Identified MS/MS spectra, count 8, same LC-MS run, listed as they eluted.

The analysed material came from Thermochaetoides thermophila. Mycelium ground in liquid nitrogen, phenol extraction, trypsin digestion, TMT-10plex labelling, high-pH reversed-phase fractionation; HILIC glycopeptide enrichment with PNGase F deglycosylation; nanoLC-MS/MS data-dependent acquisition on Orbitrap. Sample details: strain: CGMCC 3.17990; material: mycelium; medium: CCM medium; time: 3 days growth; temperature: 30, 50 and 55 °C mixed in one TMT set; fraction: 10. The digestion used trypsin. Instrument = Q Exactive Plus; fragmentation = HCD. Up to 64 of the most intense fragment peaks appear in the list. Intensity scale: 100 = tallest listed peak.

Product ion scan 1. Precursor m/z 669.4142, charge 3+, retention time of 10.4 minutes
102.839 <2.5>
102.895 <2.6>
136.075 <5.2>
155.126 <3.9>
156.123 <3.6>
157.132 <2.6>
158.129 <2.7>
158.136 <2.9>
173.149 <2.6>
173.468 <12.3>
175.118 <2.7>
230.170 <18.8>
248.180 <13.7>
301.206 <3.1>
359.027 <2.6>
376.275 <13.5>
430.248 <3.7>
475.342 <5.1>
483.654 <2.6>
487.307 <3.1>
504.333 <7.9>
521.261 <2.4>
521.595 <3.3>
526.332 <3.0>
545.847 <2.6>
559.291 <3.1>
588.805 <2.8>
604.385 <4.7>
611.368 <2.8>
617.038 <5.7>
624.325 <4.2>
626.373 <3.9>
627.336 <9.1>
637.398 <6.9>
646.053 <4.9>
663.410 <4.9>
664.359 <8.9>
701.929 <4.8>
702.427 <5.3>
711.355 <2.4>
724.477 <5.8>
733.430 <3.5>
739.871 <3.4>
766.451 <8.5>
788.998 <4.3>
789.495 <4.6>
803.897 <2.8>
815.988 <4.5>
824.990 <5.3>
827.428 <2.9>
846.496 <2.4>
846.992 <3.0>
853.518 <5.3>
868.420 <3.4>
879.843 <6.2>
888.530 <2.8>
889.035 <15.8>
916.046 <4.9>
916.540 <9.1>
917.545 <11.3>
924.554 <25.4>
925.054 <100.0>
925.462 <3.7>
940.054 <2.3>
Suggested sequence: (tmt)-AEEK(tmt)K(tmt)EEVK(tmt) (99%)
Modifications: a TMT 6/10/11-plex tag on the N-terminus, a TMT 6/10/11-plex tag on K4, a TMT 6/10/11-plex tag on K5 and a TMT 6/10/11-plex tag on K9 | Chemical formula: C78[13C]16H160N16[15N]4O26 | Backbone bonds with an ion: 8 of 8
Peak assignments: 230.17: cleaved tag, 301.21: b_1, 376.28: y_1, 430.25: b_2, 475.34: y_2, 526.33: y_7+++, 545.85: y_5++, 559.29: b_3, 604.39: y_3, 637.40: b_5++, 663.41: precursor-H2O+++, 701.93: b_6++, 702.43: b_6++ M+1, 724.48: y_6++, 733.43: y_4, 766.45: b_7++, 789.00: y_7++, 789.50: y_7++ M+1, 815.99: b_8++, 853.52: y_8++, 916.54: b_4

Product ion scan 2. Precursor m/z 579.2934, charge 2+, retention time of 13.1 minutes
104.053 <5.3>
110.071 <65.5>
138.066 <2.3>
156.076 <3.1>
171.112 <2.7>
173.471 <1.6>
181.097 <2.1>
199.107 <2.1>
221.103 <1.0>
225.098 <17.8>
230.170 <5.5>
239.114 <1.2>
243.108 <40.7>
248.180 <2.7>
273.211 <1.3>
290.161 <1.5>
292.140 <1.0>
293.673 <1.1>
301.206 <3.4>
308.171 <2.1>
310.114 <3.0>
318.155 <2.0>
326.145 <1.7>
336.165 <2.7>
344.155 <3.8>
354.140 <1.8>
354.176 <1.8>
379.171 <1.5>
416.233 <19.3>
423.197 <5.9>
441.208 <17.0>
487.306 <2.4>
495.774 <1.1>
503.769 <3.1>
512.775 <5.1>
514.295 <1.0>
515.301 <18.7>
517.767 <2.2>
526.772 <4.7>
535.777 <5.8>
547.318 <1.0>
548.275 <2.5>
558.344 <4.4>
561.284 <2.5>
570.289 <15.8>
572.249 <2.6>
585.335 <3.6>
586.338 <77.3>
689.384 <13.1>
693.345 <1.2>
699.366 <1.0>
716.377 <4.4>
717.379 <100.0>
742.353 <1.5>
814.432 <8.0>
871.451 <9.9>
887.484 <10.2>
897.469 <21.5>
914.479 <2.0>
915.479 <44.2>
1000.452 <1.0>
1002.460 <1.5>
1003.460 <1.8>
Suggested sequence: (tmt)-ADVAMPTHS (99%)
Modifications: a TMT 6/10/11-plex tag on the N-terminus | Chemical formula: C46[13C]4H81N12[15N]O16S | Backbone bonds with an ion: 8 of 8
Peak assignments: 104.05: imm(M), 110.07: imm(H), 171.11: internal VA, 181.10: internal PT-H2O, 199.11: internal PT, 221.10: internal TH-H2O, 225.10: y_2-H2O, 230.17: cleaved tag, 239.11: internal TH, 243.11: y_2, 273.21: a_1, 301.21: b_1, 318.16: internal PTH-H2O, 326.15: y_3-H2O, 336.17: internal PTH, 344.16: y_3, 416.23: b_2, 423.20: y_4-H2O, 441.21: y_4, 487.31: a_3, 515.30: b_3, 517.77: b_8-H2O++, 526.77: b_8++, 558.34: a_4, 570.29: precursor-H2O++, 572.25: y_5, 586.34: b_4, 689.38: a_5, 699.37: b_5-H2O, 717.38: b_5, 742.35: y_7, 814.43: b_6, 887.48: a_7, 897.47: b_7-H2O, 915.48: b_7

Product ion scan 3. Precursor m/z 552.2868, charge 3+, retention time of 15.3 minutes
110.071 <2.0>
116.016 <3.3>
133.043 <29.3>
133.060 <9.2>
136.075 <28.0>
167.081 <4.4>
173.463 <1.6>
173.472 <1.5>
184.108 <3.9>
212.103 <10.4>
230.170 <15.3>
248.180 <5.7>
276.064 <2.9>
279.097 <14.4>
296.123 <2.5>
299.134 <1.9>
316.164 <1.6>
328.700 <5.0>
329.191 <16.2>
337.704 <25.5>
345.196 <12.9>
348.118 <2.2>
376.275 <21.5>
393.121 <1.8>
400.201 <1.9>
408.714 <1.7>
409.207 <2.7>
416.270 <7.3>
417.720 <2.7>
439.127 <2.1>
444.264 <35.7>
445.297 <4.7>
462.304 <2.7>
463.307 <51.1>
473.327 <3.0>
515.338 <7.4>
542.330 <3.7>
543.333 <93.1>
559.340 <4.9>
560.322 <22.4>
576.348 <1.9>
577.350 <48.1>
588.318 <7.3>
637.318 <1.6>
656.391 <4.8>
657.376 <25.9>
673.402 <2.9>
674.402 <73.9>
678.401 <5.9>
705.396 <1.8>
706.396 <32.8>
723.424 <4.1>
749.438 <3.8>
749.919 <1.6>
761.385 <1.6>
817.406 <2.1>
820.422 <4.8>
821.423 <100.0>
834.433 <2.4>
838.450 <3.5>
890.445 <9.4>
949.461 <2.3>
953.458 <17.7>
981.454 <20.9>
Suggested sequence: (tmt)-DVVYDC(cam)PNSK(tmt) (99%)
Modifications: a TMT 6/10/11-plex tag on the N-terminus, carbamidomethylation on C6 and a TMT 6/10/11-plex tag on K10 | Chemical formula: C66[13C]8H117N15[15N]2O23S | Backbone bonds with an ion: 9 of 9
Peak assignments: 133.04: imm(C(cam)), 136.08: imm(Y), 184.11: internal PN-CO, 212.10: internal PN, 230.17: cleaved tag, 276.06: internal DC(cam), 279.10: internal YD, 299.13: internal PNS, 328.70: y_4-H2O++, 329.19: y_4-NH3++, 337.70: y_4++, 345.20: b_1, 376.28: y_1, 408.71: y_5-H2O++, 409.21: y_5-NH3++, 416.27: a_2, 417.72: y_5++, 439.13: internal YDC(cam), 444.26: b_2, 445.30: y_2-H2O, 463.31: y_2, 515.34: a_3, 543.33: b_3, 559.34: y_3-H2O, 560.32: y_3-NH3, 577.35: y_3, 656.39: y_4-H2O, 657.38: y_4-NH3, 674.40: y_4, 678.40: a_4, 706.40: b_4, 817.41: y_5-NH3, 821.42: b_5, 834.43: y_5, 949.46: y_6, 953.46: a_6, 981.45: b_6

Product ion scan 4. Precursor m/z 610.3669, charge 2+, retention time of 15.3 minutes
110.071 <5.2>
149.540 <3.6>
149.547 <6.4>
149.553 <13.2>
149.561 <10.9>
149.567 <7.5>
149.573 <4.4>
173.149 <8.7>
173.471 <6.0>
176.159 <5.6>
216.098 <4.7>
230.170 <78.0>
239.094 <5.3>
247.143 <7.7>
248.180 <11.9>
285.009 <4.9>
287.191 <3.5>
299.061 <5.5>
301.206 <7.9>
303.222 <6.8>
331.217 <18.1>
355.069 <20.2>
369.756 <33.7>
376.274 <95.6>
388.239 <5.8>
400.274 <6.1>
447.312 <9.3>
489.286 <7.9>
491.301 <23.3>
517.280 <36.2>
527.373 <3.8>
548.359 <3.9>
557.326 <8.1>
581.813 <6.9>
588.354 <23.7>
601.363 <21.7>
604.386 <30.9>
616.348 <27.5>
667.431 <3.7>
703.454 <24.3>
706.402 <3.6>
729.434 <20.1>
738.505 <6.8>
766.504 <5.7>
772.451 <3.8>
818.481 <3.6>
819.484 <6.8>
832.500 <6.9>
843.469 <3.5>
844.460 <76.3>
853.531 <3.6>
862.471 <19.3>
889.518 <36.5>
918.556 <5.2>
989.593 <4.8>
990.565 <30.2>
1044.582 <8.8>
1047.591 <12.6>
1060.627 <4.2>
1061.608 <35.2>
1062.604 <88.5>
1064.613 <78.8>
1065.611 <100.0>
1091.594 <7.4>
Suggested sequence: (tmt)-TGEVLDK(tmt) (99%)
Modifications: a TMT 6/10/11-plex tag on the N-terminus and a TMT 6/10/11-plex tag on K7 | Chemical formula: C48[13C]8H96N10[15N]2O17 | Backbone bonds with an ion: 6 of 6
Peak assignments: 230.17: cleaved tag, 303.22: a_1, 331.22: b_1, 376.27: y_1, 388.24: b_2, 489.29: a_3, 491.30: y_2, 517.28: b_3, 588.35: a_4, 601.36: precursor-H2O++, 604.39: y_3, 616.35: b_4, 703.45: y_4, 729.43: b_5, 832.50: y_5, 844.46: b_6, 889.52: y_6

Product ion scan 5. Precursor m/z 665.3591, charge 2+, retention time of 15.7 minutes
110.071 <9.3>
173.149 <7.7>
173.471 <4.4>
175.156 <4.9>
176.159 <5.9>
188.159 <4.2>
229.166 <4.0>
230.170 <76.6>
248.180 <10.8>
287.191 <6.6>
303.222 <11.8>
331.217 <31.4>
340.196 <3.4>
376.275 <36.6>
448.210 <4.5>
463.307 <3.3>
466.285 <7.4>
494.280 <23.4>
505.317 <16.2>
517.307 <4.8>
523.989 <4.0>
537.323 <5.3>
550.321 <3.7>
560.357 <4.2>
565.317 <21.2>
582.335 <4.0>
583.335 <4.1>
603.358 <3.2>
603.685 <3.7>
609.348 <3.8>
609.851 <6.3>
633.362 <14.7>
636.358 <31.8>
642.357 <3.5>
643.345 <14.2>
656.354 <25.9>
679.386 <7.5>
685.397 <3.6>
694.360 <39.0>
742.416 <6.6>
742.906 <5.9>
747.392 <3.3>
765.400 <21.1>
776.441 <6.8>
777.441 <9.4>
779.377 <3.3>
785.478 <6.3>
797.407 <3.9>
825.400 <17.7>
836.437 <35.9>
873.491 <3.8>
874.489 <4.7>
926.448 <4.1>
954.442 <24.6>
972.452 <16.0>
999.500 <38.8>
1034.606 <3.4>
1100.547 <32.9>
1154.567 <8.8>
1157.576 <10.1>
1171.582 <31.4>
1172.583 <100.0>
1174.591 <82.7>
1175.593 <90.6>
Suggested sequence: (tmt)-TYAEMEK(tmt) (99%)
Modifications: a TMT 6/10/11-plex tag on the N-terminus and a TMT 6/10/11-plex tag on K7 | Chemical formula: C53[13C]8H98N10[15N]2O18S | Backbone bonds with an ion: 6 of 6
Peak assignments: 230.17: cleaved tag, 303.22: a_1, 331.22: b_1, 376.28: y_1, 466.29: a_2, 494.28: b_2, 505.32: y_2, 537.32: a_3, 565.32: b_3, 636.36: y_3, 656.35: precursor-H2O++, 694.36: b_4, 747.39: y_4-H2O, 765.40: y_4, 797.41: a_5, 825.40: b_5, 836.44: y_5, 926.45: a_6, 954.44: b_6, 999.50: y_6

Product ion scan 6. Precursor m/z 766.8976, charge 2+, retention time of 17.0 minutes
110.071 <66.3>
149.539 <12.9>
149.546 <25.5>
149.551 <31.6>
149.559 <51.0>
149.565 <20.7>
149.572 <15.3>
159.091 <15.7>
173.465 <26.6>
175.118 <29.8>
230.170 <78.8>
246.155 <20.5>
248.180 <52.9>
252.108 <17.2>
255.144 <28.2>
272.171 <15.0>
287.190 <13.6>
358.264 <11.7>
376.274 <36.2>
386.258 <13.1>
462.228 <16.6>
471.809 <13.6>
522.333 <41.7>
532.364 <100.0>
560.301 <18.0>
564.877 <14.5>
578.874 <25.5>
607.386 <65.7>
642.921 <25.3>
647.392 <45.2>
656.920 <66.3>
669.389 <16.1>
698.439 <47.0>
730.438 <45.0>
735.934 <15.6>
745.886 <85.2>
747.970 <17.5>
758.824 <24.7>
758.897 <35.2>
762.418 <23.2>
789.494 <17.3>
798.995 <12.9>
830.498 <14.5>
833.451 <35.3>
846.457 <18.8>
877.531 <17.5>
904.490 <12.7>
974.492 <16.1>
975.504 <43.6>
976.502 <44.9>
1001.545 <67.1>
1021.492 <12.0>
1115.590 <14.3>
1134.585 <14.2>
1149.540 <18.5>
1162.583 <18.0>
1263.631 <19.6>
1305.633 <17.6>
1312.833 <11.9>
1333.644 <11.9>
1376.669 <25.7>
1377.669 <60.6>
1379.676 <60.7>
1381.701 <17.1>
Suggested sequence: (tmt)-GVQTTEEWTPR (90%)
Modifications: a TMT 6/10/11-plex tag on the N-terminus | Chemical formula: C64[13C]4H106N17[15N]O22 | Backbone bonds with an ion: 5 of 10
Peak assignments: 159.09: imm(W), 175.12: y_1, 230.17: cleaved tag, 255.14: y_2-NH3, 272.17: y_2, 287.19: b_1, 358.26: a_2, 386.26: b_2, 974.49: b_7

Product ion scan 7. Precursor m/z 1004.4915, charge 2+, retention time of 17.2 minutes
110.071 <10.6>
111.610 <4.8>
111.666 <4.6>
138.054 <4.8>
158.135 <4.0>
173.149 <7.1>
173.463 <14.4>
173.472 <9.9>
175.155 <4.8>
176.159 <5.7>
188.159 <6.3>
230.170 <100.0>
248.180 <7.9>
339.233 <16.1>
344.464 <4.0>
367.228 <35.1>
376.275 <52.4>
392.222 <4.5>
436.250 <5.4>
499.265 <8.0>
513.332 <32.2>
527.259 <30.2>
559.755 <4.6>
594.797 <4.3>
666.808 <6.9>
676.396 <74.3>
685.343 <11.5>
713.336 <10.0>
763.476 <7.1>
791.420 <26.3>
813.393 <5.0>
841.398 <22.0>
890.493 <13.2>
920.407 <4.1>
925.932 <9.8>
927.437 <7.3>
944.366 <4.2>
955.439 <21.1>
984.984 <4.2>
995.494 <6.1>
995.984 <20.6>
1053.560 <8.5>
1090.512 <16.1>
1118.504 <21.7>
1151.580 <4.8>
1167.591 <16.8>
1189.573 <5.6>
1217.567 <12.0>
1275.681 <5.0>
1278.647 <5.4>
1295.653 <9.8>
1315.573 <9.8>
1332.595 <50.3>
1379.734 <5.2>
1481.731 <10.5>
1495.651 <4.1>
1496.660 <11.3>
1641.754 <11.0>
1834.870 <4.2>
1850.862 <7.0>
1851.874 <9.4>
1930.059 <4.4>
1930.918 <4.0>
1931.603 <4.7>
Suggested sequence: (tmt)-HC(cam)WQNYVDYHK(tmt) (99%)
Modifications: a TMT 6/10/11-plex tag on the N-terminus, carbamidomethylation on C2 and a TMT 6/10/11-plex tag on K11 | Chemical formula: C86[13C]8H132N22[15N]2O23S | Backbone bonds with an ion: 10 of 10
Peak assignments: 110.07: imm(H), 230.17: cleaved tag, 339.23: a_1, 367.23: b_1, 376.28: y_1, 499.27: a_2, 513.33: y_2, 527.26: b_2, 559.76: b_6++, 666.81: b_8++, 676.40: y_3, 685.34: a_3, 713.34: b_3, 791.42: y_4, 841.40: b_4, 890.49: y_5, 927.44: a_5, 955.44: b_5, 995.49: precursor-H2O++, 995.98: precursor-NH3++, 1053.56: y_6, 1090.51: a_6, 1118.50: b_6, 1167.59: y_7, 1189.57: a_7, 1217.57: b_7, 1295.65: y_8, 1315.57: b_8-NH3, 1332.60: b_8, 1481.73: y_9, 1495.65: b_9, 1641.75: y_10

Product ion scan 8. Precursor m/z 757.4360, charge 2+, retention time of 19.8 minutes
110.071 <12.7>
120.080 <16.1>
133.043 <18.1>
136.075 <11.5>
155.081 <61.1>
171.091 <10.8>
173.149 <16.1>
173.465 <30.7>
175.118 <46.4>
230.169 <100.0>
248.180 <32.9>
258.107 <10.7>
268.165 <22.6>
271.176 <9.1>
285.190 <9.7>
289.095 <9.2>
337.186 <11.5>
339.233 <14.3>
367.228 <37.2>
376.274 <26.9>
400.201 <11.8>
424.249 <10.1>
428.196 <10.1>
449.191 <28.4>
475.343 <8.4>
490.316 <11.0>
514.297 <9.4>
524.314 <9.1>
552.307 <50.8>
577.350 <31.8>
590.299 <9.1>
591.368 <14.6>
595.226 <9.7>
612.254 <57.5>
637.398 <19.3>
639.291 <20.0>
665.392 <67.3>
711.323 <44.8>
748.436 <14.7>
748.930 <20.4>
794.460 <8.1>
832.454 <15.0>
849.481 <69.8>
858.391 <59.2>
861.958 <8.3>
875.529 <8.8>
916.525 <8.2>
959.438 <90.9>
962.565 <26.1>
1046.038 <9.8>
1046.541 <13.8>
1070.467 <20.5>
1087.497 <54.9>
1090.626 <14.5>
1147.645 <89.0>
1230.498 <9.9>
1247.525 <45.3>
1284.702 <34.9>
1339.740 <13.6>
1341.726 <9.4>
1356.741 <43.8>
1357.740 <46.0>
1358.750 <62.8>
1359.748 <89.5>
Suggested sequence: (tmt)-HGQIPLSTYLR (99%)
Modifications: a TMT 6/10/11-plex tag on the N-terminus | Chemical formula: C66[13C]4H113N18[15N]O18 | Backbone bonds with an ion: 7 of 10
Peak assignments: 110.07: imm(H), 136.08: imm(Y), 175.12: y_1, 230.17: cleaved tag, 271.18: y_2-NH3, 339.23: a_1, 367.23: b_1, 424.25: b_2, 524.31: a_3, 552.31: b_3, 637.40: a_4, 665.39: b_4, 748.44: precursor-H2O++, 748.93: precursor-NH3++, 832.45: y_7-NH3, 849.48: y_7, 875.53: b_6, 962.57: b_7, 1090.63: y_9, 1147.65: y_10